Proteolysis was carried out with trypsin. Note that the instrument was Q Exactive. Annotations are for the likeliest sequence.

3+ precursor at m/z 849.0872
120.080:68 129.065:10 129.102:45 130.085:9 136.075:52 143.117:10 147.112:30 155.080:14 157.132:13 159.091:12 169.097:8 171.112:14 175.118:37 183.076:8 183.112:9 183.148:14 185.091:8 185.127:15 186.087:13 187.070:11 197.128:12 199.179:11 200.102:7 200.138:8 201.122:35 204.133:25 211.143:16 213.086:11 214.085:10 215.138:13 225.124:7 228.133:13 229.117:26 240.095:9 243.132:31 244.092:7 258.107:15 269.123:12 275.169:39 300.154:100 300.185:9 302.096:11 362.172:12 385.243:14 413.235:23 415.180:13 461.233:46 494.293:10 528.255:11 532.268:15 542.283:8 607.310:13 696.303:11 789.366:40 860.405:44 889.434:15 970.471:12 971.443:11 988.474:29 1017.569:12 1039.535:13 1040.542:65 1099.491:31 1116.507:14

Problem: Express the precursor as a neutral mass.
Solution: Result 2544.240 Da; calc: (m/z − 1.00728) × 3.

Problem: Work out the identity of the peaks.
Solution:
147.112: y1 +K
204.133: y2 +G
275.169: y3 +A
461.233: y5 +GE
532.268: y6 +A
789.366: y8 +EQ
860.405: y9 +A
229.117: b2 +ID
415.180: b4 +DA
889.434: b8
129.102: y1-H2O
130.085: y1-NH3
971.443: y10-NH3
1099.491: y11-NH3
201.122: a2
240.095: internal AGE-H2O
258.107: internal AGE
300.154: internal DAL
302.096: internal DDA
362.172: internal LM[Oxidation]T

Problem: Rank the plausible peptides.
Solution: IDDALM[Oxidation]TLLEANIQQAEQAGEAGK
Assignment confidence: 0.98
Close rivals: -